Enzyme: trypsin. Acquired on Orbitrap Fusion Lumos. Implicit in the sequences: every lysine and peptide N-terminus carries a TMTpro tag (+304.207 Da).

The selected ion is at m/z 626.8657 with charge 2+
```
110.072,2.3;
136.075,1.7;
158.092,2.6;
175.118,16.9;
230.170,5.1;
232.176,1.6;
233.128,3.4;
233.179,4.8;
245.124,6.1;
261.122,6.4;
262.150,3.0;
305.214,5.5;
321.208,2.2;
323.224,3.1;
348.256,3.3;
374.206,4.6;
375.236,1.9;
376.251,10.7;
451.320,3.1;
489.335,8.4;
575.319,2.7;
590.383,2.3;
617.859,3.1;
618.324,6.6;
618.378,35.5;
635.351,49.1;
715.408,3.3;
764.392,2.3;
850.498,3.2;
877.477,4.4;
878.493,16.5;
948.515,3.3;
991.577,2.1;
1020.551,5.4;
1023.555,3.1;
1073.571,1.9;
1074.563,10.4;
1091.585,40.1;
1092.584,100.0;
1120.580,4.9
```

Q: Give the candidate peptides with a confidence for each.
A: ALEPYISR
Conf.: almost certain, 99%
Runners-up: none

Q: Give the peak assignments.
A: {"136.075": "imm. Y", "158.092": "y1-NH3", "175.118": "y1", "233.128": "internal PY-CO", "245.124": "y2-NH3", "261.122": "internal PY", "262.150": "y2", "305.214": "cleaved tag", "348.256": "a1", "374.206": "internal PYI", "375.236": "y3", "376.251": "b1", "489.335": "b2", "590.383": "a3", "617.859": "precursor-H2O++", "618.324": "y5-NH3", "618.378": "b3", "635.351": "y5", "764.392": "y6", "850.498": "a5", "877.477": "y7", "878.493": "b5", "991.577": "b6"}

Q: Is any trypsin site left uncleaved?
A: None.

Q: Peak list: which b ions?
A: b1, b2, b3, b5 and b6.

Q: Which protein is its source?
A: Collagen alpha-3(IV) chain (Col4a3, Q9QZS0), residues 1539 to 1546.

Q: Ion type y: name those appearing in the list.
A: y1, y2, y3, y5, y6 and y7.